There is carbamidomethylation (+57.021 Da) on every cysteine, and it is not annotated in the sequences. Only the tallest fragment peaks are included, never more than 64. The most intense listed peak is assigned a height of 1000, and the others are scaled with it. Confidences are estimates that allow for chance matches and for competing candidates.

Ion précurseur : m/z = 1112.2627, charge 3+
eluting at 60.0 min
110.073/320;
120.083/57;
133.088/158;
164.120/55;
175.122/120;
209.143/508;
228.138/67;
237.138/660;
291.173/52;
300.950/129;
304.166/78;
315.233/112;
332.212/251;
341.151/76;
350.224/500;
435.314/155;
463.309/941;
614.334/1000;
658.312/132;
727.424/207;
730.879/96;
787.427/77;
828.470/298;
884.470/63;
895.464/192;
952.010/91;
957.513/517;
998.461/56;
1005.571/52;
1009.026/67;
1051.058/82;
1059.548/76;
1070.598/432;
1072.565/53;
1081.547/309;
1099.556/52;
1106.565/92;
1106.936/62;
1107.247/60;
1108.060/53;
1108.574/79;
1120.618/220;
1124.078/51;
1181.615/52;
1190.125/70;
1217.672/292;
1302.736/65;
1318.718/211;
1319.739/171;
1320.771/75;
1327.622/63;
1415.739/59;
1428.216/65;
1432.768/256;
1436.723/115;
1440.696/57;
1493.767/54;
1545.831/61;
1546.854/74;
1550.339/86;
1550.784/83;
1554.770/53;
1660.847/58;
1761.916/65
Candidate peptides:
1) HVLIPTKTDDPQDLTDLNTFIETLPNVER | 99%
Chemical formula: C147H236N38O50; Calculated monoisotopic mass: 3333.7093 Da; Precursor error: +17.1 ppm; Intensity explained: 78%; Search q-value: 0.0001; Protein: Pyruvate formate-lyase-activating enzyme (pflA, A0A1D2L398); Location: 174-202
Peak assignments:
H immonium: 110.073
F immonium: 120.083
y1: 175.122
a2: 209.143
internal LN: 228.138
b2: 237.138
y2: 304.166
b3-H2O: 332.212
internal DPQ: 341.151
b3: 350.224
a4: 435.314
b4: 463.309
y5: 614.334
internal PTKTDD: 658.312
y6: 727.424
b13++: 730.879
b14++: 787.427
y7: 828.470
b16++: 895.464
b17++: 952.010
y8: 957.513
b9: 1005.571
b18++: 1009.026
b19++: 1059.548
y9: 1070.598
y19-NH3++: 1099.556
b10: 1120.618
b20-H2O++: 1124.078
b11: 1217.672
y11: 1318.718
y12-NH3: 1415.739
y25-NH3++: 1428.216
y12: 1432.768
y25++: 1436.723
y13: 1545.831
y15: 1761.916

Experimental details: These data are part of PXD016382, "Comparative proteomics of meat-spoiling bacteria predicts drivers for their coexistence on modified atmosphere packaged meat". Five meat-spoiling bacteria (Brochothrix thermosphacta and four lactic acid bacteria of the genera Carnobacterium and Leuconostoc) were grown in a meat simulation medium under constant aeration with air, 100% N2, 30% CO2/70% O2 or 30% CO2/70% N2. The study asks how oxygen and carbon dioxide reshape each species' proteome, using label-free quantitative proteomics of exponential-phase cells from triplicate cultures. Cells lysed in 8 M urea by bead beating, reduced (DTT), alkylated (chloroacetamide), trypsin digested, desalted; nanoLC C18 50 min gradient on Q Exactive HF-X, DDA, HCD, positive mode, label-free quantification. Sample details: material: bacterial cells; medium: meat simulation medium; time: exponential growth phase. Digestion: trypsin. The measurements used Q Exactive HF-X as the mass spectrometer and HCD for fragmentation.